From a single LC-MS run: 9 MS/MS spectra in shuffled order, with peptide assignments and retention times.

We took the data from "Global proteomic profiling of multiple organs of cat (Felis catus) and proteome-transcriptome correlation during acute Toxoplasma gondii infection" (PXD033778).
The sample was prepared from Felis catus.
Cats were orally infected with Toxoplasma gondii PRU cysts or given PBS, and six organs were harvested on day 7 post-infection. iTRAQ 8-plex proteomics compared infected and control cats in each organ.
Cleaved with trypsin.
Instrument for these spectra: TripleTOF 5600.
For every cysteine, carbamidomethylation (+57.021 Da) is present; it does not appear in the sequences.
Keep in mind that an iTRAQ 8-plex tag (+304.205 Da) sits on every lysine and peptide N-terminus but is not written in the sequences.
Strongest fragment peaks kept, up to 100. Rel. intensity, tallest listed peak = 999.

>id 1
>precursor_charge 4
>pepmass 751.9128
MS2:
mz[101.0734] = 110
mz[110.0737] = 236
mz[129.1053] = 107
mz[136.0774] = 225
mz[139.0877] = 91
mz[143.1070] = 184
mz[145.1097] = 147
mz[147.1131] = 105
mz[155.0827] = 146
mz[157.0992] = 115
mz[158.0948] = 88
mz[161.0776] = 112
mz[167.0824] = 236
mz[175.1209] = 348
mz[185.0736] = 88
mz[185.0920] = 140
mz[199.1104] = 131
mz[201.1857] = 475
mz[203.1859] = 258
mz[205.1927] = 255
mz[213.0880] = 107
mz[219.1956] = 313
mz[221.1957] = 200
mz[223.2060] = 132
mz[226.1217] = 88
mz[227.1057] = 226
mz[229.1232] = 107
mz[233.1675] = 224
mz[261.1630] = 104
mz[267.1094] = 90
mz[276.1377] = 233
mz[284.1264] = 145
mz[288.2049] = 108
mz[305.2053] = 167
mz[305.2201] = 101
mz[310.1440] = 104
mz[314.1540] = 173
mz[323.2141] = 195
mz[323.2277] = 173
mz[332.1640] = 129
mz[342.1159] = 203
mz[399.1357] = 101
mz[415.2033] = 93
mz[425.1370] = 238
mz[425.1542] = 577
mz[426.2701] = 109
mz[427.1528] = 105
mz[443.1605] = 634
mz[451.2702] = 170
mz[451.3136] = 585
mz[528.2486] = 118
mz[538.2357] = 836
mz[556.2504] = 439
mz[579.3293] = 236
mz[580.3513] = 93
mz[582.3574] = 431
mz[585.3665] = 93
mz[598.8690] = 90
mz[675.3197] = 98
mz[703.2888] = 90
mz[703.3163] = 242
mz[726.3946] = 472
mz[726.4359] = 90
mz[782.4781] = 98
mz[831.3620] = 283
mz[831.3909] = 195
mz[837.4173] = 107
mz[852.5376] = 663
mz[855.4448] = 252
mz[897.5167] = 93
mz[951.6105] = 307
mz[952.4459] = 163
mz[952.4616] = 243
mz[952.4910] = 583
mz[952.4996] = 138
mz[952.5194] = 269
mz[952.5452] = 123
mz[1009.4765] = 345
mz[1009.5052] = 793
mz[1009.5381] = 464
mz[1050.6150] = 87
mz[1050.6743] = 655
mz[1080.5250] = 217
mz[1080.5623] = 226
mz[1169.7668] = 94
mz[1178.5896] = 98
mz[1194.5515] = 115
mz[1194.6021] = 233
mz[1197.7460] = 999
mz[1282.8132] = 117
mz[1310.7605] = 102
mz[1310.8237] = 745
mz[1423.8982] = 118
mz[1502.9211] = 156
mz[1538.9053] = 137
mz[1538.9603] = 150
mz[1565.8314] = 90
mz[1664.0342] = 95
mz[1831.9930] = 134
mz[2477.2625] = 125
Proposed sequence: KDVVFLIDGSQNAGPEFQYIR
Match confidence: very strong, 99%
Identified fragments: 1197.7460 (b5), 1009.5052 (y8), 1310.8237 (b6), 852.5376 (b2), 1050.6743 (b4), 952.4910 (y7), 726.3946 (y5), 175.1209 (y1), 951.6105 (b3), 855.4448 (y6), 579.3293 (y4), 1194.6021 (y10), 1080.5623 (y9), 136.0774 (imm. Y), 451.2702 (y3), 1538.9603 (b8), 284.1264 (int(GPE)), 1423.8982 (b7), 288.2049 (y2), 837.4173 (y6-H2O), 897.5167 (b11-NH3++), 158.0948 (y1-NH3)
tR = 37.1 min

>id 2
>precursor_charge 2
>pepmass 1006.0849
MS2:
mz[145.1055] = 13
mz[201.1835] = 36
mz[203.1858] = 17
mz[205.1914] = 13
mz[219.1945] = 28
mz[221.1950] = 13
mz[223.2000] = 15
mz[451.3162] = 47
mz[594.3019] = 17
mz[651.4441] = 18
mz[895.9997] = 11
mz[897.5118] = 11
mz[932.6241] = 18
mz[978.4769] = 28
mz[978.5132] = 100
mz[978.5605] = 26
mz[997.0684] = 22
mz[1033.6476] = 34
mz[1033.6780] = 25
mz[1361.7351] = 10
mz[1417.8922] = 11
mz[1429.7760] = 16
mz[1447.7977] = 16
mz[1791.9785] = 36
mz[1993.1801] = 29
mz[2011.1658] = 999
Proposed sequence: SSDRLDTPALSLK
Match confidence: very strong, 99%
Identified fragments: 2011.1658 (parent), 978.5132 (b6), 451.3162 (y1), 1033.6476 (y7), 997.0684 (parent-H2O++), 651.4441 (y3), 932.6241 (y6), 594.3019 (b3), 1447.7977 (b11), 1429.7760 (b11-H2O), 1417.8922 (y10)
tR = 24.5 min

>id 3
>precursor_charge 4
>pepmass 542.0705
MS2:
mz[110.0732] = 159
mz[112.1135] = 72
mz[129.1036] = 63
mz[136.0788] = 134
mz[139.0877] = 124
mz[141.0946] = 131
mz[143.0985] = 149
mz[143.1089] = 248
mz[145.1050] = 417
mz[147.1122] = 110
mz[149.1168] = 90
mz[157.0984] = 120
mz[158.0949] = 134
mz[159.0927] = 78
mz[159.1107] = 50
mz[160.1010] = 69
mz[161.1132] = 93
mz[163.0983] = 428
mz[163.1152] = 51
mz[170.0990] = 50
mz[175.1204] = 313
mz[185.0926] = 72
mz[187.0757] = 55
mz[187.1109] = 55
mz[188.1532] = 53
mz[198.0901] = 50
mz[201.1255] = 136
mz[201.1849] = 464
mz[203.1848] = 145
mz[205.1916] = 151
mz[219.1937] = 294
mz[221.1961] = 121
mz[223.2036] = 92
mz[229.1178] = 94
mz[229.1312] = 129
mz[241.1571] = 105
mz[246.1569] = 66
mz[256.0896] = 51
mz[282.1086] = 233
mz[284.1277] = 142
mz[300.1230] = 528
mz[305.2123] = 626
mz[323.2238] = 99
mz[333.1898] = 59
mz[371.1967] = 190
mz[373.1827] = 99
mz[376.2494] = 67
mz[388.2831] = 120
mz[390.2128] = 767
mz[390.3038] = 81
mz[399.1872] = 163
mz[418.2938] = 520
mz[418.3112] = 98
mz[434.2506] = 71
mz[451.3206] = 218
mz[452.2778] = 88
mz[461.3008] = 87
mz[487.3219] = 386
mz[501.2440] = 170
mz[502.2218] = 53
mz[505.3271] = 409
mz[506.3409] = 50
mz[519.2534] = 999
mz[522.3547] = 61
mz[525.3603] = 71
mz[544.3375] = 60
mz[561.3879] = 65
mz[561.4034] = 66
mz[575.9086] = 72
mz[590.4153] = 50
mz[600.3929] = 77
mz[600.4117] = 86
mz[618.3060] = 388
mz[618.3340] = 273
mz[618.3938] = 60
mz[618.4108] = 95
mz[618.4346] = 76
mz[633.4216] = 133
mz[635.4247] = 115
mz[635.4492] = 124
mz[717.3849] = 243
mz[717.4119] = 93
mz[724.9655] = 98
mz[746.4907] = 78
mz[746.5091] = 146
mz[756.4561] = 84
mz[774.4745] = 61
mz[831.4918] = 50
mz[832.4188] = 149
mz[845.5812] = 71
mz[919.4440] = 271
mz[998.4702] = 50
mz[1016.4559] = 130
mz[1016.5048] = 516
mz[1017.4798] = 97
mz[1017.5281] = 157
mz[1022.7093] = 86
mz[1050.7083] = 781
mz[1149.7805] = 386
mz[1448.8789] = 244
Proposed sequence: LSLKVPSDVVEGSAR
Match confidence: very strong, 99%
Identified fragments: 519.2534 (y5), 1050.7083 (b4), 390.2128 (y4), 305.2123 (tag ion), 418.2938 (b1), 1016.5048 (y10), 505.3271 (b2), 1149.7805 (b5), 487.3219 (b2-H2O), 175.1204 (y1), 919.4440 (y9), 1448.8789 (b8), 717.3849 (y7), 501.2440 (y5-H2O), 399.1872 (int(VPSD)), 832.4188 (y8), 158.0949 (y1-NH3), 633.4216 (int(SLK)), 229.1312 (y2-NH3), 157.0984 (int(PS-CO)), 373.1827 (y4-NH3), 618.4108 (b3), 229.1178 (int(VE)), 1022.7093 (a4), 390.3038 (a1), 600.3929 (b3-H2O), 185.0926 (int(PS)), 246.1569 (y2), 774.4745 (b9++), 333.1898 (y3), 502.2218 (y5-NH3), 590.4153 (a3), 998.4702 (y10-H2O)
tR = 27.7 min

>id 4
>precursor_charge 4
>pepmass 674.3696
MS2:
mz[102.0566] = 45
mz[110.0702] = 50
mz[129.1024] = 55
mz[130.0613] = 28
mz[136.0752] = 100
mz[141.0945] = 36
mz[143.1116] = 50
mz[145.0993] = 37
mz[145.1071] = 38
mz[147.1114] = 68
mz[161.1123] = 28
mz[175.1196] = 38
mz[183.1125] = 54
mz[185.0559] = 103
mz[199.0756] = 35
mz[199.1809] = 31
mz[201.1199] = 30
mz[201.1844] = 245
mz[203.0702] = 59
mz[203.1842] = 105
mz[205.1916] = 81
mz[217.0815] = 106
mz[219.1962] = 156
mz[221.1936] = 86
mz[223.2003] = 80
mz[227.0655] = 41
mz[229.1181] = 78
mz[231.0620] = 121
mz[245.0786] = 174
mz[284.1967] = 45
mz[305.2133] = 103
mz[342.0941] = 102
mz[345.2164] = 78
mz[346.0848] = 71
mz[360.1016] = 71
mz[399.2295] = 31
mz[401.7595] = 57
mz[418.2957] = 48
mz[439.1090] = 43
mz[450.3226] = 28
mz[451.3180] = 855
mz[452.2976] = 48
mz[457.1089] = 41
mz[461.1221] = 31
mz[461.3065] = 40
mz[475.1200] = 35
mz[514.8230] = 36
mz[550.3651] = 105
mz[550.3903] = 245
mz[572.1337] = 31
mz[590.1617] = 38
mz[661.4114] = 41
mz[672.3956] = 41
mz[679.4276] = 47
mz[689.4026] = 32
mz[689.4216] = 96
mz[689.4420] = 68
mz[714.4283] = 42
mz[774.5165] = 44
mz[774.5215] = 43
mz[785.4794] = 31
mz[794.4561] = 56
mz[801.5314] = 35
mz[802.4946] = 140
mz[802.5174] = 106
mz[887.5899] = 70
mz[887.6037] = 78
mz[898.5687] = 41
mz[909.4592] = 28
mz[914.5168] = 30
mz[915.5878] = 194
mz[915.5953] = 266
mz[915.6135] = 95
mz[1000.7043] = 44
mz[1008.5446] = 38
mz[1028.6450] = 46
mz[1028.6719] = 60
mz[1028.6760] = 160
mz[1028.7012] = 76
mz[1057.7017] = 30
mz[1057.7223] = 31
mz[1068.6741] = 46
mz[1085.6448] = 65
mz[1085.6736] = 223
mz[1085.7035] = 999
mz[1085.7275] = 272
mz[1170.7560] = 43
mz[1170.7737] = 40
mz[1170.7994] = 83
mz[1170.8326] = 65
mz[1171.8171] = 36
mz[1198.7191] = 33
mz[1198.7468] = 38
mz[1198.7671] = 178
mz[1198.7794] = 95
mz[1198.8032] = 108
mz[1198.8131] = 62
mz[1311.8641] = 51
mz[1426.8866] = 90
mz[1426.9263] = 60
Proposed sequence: RVEILLGLLDEDDDDEVK
Match confidence: very strong, 99%
Identified fragments: 1085.7035 (b7), 451.3180 (y1), 915.5953 (b5), 550.3903 (y2), 1028.6760 (b6), 802.5174 (b4), 305.2133 (tag ion), 342.0941 (int(DED-H2O)), 689.4216 (b3), 1198.7794 (b8), 1426.8866 (b10), 887.6037 (a5), 345.2164 (b3++), 360.1016 (int(DED)), 401.7595 (b4++), 794.4561 (y4), 1311.8641 (b9), 679.4276 (y3), 1068.6741 (b7-NH3), 284.1967 (int(LLG)), 774.5165 (a4), 661.4114 (y3-H2O), 672.3956 (b3-NH3), 898.5687 (b5-NH3), 461.3065 (b1), 1008.5446 (b15++), 785.4794 (b4-NH3), 1057.7017 (a7)
tR = 40.2 min

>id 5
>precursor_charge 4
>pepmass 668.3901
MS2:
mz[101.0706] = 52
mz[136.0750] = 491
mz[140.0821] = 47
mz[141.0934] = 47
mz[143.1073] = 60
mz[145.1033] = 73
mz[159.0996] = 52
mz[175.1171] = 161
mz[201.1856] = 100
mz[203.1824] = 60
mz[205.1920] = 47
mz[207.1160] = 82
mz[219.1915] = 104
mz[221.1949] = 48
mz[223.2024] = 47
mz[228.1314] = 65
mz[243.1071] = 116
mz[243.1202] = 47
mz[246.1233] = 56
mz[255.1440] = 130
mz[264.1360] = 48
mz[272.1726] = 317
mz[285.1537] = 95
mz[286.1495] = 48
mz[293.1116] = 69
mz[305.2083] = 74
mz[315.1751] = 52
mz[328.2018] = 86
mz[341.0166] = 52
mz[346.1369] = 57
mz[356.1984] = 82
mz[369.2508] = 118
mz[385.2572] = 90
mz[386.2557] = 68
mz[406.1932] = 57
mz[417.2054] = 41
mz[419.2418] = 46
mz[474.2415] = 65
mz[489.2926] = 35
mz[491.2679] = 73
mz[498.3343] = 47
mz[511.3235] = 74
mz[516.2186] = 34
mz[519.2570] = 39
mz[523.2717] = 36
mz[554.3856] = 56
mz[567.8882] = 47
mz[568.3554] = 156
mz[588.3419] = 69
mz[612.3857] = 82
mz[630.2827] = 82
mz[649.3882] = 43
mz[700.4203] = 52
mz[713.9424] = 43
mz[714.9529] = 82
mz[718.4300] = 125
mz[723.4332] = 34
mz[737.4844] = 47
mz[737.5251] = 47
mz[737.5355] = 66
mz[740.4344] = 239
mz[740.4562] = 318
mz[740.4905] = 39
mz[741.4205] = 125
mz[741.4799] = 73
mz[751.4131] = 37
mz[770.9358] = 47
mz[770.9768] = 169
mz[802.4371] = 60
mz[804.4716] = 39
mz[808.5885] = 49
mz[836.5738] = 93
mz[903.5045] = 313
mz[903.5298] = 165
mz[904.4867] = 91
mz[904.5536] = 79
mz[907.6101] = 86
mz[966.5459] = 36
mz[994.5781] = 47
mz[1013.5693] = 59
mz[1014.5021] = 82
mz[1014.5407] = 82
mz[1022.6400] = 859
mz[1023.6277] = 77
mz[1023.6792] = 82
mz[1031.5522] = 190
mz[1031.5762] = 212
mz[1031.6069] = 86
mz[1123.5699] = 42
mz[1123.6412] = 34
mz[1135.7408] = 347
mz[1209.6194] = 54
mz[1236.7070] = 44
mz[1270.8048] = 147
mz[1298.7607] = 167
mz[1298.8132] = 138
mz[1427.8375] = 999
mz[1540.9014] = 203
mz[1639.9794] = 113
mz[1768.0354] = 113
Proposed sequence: KVADLYELVQYAGNIIPR
Match confidence: very strong, 99%
Identified fragments: 1427.8375 (b7), 1022.6400 (b4), 136.0750 (imm. Y), 1135.7408 (b5), 272.1726 (y2), 903.5045 (y8), 740.4344 (y7), 1540.9014 (b8), 1031.5522 (y9), 770.9768 (b8++), 175.1171 (y1), 568.3554 (b5++), 1298.8132 (b6), 255.1440 (y2-NH3), 243.1071 (int(AGN)), 1768.0354 (b10), 1639.9794 (b9), 285.1537 (int(GNI)), 836.5738 (b2), 385.2572 (y3), 907.6101 (b3), 612.3857 (y5), 1014.5407 (y9-NH3), 305.2083 (tag ion), 293.1116 (int(YE)), 228.1314 (int(VQ)), 406.1932 (int(LYE)), 101.0706 (imm. Q), 808.5885 (a2), 498.3343 (y4), 737.5251 (b1)
tR = 45.7 min

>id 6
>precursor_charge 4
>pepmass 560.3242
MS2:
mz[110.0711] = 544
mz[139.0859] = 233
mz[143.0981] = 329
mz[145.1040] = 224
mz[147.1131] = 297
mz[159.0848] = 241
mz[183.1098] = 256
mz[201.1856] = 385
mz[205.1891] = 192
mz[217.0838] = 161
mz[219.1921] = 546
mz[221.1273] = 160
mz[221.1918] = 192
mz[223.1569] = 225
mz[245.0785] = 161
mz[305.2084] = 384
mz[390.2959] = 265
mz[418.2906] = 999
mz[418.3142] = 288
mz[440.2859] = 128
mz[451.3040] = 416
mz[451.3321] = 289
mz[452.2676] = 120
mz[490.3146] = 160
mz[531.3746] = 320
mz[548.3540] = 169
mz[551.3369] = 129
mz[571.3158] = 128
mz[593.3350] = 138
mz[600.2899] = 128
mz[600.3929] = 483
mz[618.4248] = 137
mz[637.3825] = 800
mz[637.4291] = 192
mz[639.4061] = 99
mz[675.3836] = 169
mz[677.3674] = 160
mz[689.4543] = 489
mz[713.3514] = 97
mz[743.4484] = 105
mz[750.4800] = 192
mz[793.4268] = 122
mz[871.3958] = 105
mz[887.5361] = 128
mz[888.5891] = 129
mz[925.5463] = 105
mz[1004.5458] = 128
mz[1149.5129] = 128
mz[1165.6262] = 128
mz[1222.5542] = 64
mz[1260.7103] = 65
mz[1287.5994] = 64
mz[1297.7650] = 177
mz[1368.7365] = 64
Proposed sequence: LLSAAEDTFVHIWK
Match confidence: very strong, 99%
Identified fragments: 418.2906 (b1), 110.0711 (imm. H), 689.4543 (b4), 600.3929 (b3-H2O), 531.3746 (b2), 390.2959 (a1), 750.4800 (y3), 675.3836 (y8++), 618.4248 (b3), 887.5361 (y4), 1004.5458 (b7)
tR = 45.4 min

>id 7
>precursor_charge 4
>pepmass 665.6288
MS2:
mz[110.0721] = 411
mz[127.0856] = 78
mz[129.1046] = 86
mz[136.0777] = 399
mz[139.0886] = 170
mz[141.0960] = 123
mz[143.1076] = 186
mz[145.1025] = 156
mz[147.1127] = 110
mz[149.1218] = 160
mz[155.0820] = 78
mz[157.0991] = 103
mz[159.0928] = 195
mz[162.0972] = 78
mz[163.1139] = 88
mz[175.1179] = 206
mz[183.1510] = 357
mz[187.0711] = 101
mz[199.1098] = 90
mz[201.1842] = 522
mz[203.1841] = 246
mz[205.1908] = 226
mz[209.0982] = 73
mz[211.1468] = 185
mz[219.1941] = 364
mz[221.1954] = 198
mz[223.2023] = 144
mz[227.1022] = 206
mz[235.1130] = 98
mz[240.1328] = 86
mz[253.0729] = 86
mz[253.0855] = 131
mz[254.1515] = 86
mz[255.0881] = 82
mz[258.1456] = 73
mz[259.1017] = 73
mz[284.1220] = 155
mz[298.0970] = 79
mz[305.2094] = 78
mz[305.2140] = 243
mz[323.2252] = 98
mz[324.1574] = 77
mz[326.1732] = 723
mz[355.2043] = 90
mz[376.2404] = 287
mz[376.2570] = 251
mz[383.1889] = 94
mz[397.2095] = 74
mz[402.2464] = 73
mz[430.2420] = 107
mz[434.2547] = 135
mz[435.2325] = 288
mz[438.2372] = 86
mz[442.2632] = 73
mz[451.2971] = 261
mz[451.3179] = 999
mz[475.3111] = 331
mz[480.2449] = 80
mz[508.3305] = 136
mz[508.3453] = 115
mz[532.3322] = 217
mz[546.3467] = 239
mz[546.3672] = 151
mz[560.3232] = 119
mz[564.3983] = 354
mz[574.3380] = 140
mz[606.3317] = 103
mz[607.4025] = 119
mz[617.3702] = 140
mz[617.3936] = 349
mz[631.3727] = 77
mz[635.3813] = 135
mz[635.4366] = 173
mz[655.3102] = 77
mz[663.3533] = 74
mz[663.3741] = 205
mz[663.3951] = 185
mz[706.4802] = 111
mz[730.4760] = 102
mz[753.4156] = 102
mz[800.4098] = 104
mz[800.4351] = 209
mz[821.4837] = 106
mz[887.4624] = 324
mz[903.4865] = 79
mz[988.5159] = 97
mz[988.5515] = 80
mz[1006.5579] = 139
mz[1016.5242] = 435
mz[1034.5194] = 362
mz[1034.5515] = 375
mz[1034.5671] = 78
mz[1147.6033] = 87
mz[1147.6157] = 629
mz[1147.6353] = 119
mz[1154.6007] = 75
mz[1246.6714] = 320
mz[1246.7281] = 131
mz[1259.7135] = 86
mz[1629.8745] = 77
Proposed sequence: AVGMHSFLVVGPEPLDAAIK
Match confidence: very strong, 99%
Identified fragments: 451.3179 (y1), 1147.6157 (b8), 1016.5242 (b7-H2O), 110.0721 (imm. H), 1034.5515 (b7), 564.3983 (y2), 475.3111 (b2), 887.4624 (b6), 1246.6714 (b9), 435.2325 (b6-H2O++), 376.2570 (b1), 532.3322 (b3), 800.4351 (b5), 663.3741 (b4), 635.4366 (y3), 284.1220 (int(GPE)), 635.3813 (a4), 706.4802 (y4), 821.4837 (y5), 383.1889 (int(VGPE)), 305.2094 (tag ion), 402.2464 (y5-H2O++)
tR = 36.2 min

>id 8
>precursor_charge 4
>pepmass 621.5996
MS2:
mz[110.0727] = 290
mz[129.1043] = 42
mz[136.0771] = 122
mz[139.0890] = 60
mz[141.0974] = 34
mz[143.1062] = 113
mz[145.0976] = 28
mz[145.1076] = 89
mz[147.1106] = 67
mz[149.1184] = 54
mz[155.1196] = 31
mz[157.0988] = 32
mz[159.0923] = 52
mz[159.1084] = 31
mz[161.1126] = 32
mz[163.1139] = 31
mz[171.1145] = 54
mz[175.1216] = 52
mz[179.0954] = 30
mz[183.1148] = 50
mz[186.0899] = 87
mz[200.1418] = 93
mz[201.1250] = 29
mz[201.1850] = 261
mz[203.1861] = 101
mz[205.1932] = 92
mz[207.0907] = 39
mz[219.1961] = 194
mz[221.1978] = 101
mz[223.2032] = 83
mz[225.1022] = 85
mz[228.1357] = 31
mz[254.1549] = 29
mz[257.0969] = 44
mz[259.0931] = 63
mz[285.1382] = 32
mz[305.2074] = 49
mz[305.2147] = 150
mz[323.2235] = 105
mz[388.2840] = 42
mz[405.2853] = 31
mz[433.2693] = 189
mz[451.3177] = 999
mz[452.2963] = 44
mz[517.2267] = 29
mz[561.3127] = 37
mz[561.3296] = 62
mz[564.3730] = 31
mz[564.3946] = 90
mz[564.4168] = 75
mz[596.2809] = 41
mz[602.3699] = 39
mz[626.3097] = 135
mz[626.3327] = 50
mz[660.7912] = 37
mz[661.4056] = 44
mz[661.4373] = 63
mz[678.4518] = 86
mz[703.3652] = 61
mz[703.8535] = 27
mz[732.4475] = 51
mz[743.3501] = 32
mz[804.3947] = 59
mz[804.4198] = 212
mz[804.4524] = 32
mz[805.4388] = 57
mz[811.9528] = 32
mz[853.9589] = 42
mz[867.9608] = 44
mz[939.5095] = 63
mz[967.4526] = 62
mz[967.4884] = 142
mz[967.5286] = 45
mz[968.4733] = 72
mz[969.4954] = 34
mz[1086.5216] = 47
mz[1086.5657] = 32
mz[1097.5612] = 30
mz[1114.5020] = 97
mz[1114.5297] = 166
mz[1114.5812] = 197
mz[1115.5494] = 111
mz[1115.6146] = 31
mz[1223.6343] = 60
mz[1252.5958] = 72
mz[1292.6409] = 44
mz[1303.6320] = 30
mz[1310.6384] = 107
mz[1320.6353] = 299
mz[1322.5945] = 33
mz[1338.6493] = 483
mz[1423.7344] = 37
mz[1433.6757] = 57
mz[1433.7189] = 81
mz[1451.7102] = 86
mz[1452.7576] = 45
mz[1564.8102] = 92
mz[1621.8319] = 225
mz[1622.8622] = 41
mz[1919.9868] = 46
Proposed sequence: QQQDYFHSILGLANIK
Match confidence: very strong, 99%
Identified fragments: 451.3177 (y1), 1338.6493 (b8), 1320.6353 (b8-H2O), 110.0727 (imm. H), 1621.8319 (b11), 804.4198 (b4), 433.2693 (b1), 1114.5297 (b6), 305.2147 (tag ion), 967.4884 (b5), 626.3097 (b7++), 136.0771 (imm. Y), 1310.6384 (a8), 200.1418 (int(NI-CO)), 1564.8102 (b10), 564.3946 (y2), 678.4518 (y3), 1451.7102 (b9), 1433.7189 (b9-H2O), 561.3296 (b2), 171.1145 (int(LG)), 732.4475 (y4-NH3), 183.1148 (int(SI-H2O)), 1919.9868 (b14), 867.9608 (b12++), 661.4056 (a3), 1423.7344 (a9), 228.1357 (int(NI)), 201.1250 (int(SI))
tR = 37.9 min

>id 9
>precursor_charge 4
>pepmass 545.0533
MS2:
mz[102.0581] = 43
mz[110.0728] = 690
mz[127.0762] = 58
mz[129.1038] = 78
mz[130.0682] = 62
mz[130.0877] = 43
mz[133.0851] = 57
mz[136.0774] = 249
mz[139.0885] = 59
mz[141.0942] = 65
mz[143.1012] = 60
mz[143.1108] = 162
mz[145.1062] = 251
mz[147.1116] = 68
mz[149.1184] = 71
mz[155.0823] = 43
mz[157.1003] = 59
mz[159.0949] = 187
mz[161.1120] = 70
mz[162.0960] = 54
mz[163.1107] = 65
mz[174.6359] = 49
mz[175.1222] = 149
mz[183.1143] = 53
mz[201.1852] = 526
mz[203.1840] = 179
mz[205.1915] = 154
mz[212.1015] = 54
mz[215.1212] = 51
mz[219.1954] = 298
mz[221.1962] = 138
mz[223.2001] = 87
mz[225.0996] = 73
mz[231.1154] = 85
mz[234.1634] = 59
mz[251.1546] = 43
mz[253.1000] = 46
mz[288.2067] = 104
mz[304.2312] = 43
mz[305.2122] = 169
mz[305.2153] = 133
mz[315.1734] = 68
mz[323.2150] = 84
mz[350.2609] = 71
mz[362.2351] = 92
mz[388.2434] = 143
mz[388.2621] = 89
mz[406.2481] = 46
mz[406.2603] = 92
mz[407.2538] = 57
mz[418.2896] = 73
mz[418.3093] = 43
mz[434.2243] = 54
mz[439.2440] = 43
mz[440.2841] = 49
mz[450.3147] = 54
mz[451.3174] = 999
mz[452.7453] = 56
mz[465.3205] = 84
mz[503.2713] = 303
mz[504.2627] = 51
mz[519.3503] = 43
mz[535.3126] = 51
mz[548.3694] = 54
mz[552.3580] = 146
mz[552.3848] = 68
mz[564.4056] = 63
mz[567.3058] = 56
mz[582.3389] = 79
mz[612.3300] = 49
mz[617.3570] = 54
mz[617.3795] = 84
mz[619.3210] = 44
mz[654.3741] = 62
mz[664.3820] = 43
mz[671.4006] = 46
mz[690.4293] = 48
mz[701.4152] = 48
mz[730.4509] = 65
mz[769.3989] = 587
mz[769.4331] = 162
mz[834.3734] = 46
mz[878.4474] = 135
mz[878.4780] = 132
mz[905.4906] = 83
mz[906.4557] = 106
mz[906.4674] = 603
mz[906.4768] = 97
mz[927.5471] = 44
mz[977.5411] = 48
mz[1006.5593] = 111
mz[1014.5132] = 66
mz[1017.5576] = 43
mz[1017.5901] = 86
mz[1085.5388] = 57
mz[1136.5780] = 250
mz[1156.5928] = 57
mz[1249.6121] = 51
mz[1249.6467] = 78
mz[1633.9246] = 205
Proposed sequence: TFTDHVMLFTQTK
Match confidence: very strong, 99%
Identified fragments: 451.3174 (y1), 110.0728 (imm. H), 906.4674 (b5), 769.3989 (b4), 503.2713 (b6++), 1136.5780 (b7), 305.2122 (tag ion), 552.3580 (y2), 406.2603 (b1), 1249.6467 (b8), 654.3741 (b3), 535.3126 (b2-H2O)
tR = 31.0 min